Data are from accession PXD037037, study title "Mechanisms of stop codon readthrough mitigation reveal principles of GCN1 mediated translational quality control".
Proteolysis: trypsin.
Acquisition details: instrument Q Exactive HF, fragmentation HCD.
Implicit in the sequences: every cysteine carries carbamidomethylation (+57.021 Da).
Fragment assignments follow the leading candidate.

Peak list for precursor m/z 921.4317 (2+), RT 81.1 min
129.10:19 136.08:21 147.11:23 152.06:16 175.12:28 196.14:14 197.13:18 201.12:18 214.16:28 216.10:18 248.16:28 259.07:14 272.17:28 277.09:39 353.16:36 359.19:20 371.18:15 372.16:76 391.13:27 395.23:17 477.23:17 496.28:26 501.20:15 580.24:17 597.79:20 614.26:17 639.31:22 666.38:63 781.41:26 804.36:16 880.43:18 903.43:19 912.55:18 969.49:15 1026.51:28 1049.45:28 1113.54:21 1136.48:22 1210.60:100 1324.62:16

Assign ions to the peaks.
y12 1210.60, b3-NH3 372.16, y6 666.38, internal M(+15.99)E 277.09, y10 1026.51, y2 248.16, a2 214.16, internal M(+15.99)EN 391.13, y7 781.41, y4 496.28, y1 147.11, y11 1113.54, y1-H2O 129.10, y3 395.23, b5-H2O 614.26, y13 1324.62, y9 969.49, b3-H2O 371.18, b4-NH3 501.20, internal M(+15.99)E-H2O 259.07

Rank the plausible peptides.
QIM(+15.99)ENPSGSTN(+0.98)GLTFTK [high]

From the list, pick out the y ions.
y1, y2, y3, y4, y6, y7, y9, y10, y11, y12 and y13.

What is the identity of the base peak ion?
m/z 1210.60 is due to y12, that is, the last 12 residues (PSGSTNGLTFTK), charge 1+.

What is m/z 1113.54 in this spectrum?
The peak at m/z 1113.54 belongs to y11, i.e. the last 11 residues (SGSTNGLTFTK), charge 1+.